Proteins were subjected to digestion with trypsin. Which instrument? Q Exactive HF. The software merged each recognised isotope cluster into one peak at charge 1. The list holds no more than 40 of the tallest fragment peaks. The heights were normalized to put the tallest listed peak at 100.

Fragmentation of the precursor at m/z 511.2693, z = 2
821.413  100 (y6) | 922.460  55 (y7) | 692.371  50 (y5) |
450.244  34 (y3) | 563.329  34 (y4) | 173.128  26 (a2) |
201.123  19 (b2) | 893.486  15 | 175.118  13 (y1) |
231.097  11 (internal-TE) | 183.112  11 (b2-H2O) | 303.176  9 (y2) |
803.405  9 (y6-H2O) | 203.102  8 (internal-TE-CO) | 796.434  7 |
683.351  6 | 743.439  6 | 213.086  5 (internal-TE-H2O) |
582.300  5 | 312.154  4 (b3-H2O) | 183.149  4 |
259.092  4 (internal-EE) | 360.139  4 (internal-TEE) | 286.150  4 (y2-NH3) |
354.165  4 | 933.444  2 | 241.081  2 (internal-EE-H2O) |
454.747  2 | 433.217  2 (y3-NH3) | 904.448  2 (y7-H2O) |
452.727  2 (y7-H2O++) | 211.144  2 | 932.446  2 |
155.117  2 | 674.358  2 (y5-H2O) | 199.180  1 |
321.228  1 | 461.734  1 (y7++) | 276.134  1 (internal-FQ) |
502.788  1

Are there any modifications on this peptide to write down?
No modifications to list.

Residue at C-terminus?
Residue: arginine (R).

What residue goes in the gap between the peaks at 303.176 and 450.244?
The peaks are 147.068 apart, matching phenylalanine (F) with residue mass 147.068.

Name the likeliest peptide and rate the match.
1. VTEELFQR, confident, 99%

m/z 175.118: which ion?
Assignment for m/z 175.118: y1, i.e. the last residue (R), charge 1+.

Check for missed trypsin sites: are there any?
The peptide contains none.

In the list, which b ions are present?
b2.